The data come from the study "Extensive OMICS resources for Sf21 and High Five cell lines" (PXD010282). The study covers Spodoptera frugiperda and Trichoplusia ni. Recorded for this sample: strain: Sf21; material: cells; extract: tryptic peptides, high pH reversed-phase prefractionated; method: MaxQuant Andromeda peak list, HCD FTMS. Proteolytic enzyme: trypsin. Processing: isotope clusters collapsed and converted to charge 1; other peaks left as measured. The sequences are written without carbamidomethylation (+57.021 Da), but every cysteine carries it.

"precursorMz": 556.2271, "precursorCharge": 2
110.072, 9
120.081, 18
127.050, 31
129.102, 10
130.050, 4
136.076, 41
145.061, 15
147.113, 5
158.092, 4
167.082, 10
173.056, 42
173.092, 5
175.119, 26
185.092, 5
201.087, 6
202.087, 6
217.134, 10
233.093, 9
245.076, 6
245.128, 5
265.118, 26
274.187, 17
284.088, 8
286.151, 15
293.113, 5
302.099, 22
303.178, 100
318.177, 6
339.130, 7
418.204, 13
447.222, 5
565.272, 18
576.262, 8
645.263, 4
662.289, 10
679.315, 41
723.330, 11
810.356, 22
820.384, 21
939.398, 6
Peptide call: GDEMNFDQR, probability 99%
Elemental formula: C44H66N14O18S; Calculated monoisotopic mass: 1110.4400 Da; Precursor mass error: -0.3 ppm; Intensity explained: 58%; Bonds covered: 7 of 8; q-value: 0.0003
Labelled peaks:
110.072, 9 ?
120.081, 18 immonium F
127.050, 31 ?
129.102, 10 ?
130.050, 4 ?
136.076, 41 ?
145.061, 15 a2
147.113, 5 ?
158.092, 4 y1-NH3
167.082, 10 ?
173.056, 42 b2
173.092, 5 ?
175.119, 26 y1
185.092, 5 ?
201.087, 6 ?
202.087, 6 ?
217.134, 10 ?
233.093, 9 ?
245.076, 6 internal DE
245.128, 5 ?
265.118, 26 ?
274.187, 17 ?
284.088, 8 b3-H2O
286.151, 15 y2-NH3
293.113, 5 ?
302.099, 22 b3
303.178, 100 y2
318.177, 6 ?
339.130, 7 ?
418.204, 13 y3
447.222, 5 ?
565.272, 18 y4
576.262, 8 ?
645.263, 4 ?
662.289, 10 y5-NH3
679.315, 41 y5
723.330, 11 ?
810.356, 22 y6
820.384, 21 ?
939.398, 6 y7